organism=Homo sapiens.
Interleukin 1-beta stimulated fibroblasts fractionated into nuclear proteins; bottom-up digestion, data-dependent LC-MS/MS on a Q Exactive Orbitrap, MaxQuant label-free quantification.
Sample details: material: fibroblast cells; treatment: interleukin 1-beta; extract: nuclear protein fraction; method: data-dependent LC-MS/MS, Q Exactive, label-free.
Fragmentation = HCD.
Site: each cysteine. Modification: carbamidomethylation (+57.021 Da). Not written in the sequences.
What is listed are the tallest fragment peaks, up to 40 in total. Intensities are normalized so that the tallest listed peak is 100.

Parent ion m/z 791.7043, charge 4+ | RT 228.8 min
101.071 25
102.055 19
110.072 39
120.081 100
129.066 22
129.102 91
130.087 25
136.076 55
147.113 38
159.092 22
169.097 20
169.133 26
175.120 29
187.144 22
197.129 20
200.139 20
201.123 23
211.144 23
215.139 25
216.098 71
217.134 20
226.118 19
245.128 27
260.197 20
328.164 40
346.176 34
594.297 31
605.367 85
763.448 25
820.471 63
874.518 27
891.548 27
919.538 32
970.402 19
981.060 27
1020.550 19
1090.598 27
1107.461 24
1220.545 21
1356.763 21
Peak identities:
* 102.055 = imm E
* 120.081 = imm F
* 129.102 = y1-H2O
* 130.087 = y1-NH3
* 147.113 = y1
* 169.097 = b2
* 260.197 = y2
* 328.164 = int GVNG
* 346.176 = int PFT
* 605.367 = y5
* 763.448 = b7
* 820.471 = b8
* 891.548 = a9
* 919.538 = b9
* 981.060 = y17(2+)
* 1090.598 = b11
Assignment: APERPLVGVNGLDVTSLRPFDLVIPFTIK - probable, 90%
Modified residues: none
Formula: C147H239N37O40
Calculated monoisotopic mass: 3162.7805 Da
Error: +2.4 ppm
Bond coverage: 9 of 28
Taxon: Homo sapiens
Measured neutral mass: 3162.788 Da